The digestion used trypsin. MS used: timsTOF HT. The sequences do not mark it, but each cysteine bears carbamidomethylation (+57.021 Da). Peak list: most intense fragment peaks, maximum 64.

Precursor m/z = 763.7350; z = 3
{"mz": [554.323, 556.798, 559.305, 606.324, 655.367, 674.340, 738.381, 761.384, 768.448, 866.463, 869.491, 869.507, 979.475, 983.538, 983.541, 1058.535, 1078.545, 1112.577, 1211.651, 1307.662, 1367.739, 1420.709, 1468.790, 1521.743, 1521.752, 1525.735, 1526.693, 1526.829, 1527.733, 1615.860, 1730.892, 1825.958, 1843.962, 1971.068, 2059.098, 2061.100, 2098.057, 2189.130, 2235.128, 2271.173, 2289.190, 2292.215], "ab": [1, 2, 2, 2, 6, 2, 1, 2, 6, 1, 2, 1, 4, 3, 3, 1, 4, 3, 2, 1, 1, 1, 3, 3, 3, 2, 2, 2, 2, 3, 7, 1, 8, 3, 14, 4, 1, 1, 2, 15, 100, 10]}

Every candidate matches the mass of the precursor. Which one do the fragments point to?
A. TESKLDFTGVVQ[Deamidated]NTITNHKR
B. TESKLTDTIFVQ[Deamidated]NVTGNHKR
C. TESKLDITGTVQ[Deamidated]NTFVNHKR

Result: A, TESKLDFTGVVQ[Deamidated]NTITNHKR.

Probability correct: 95%
What each peak is:
554.323: y4
655.367: y5
768.448: y6
869.491: y7
983.538: y8
1112.577: y9
556.798: y9(2+)
1211.651: y10
606.324: y10(2+)
1367.739: y12
1468.790: y13
1615.860: y14
1730.892: y15
1843.962: y16
2059.098: y18
559.305: b5
674.340: b6
979.475: b9
1078.545: b10
1420.709: b13
1521.743: b14
761.384: b14(2+)
1825.958: y16-H2O
2098.057: b19-NH3
2289.190: precursor